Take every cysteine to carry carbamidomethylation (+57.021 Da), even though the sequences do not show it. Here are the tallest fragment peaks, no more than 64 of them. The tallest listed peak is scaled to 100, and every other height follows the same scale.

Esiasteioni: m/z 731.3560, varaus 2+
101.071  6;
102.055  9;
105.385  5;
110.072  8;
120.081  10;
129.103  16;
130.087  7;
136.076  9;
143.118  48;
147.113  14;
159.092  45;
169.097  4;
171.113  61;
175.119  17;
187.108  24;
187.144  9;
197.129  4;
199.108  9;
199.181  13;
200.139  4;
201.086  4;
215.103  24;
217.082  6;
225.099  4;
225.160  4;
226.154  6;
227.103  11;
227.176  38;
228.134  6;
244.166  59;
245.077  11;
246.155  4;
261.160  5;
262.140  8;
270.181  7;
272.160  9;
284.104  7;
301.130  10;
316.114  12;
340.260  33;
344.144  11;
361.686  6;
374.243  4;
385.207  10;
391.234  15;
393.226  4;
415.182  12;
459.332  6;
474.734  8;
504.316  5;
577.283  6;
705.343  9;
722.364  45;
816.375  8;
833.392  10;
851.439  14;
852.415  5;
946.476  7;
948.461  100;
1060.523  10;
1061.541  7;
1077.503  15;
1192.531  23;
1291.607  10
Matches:
#1 AVVDEPEPTMFAR	0.99
Chemical formula: C64H100N16O21S; Calculated mass: 1460.6970 Da; Precursor error: +0.3 ppm; Backbone bonds with an ion: 8 of 12; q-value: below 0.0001; Precursor neutral mass: 1460.697 Da
Fragment assignments: 102.055: E immonium, 120.081: F immonium, 143.118: a2, 171.113: b2, 175.119: y1, 187.108: int(VD-CO), 199.108: int(PT), 215.103: int(VD), 217.082: int(DE-CO), 227.103: int(EP), 245.077: int(DE), 246.155: y2, 270.181: b3, 344.144: int(VDE), 361.686: y6^2+, 385.207: b4, 393.226: y3, 474.734: y8^2+, 705.343: y6-NH3, 722.364: y6, 833.392: y7-H2O, 948.461: y8, 1077.503: y9, 1192.531: y10, 1291.607: y11

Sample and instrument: enzyme=trypsin. Precursor fragmentation: HCD.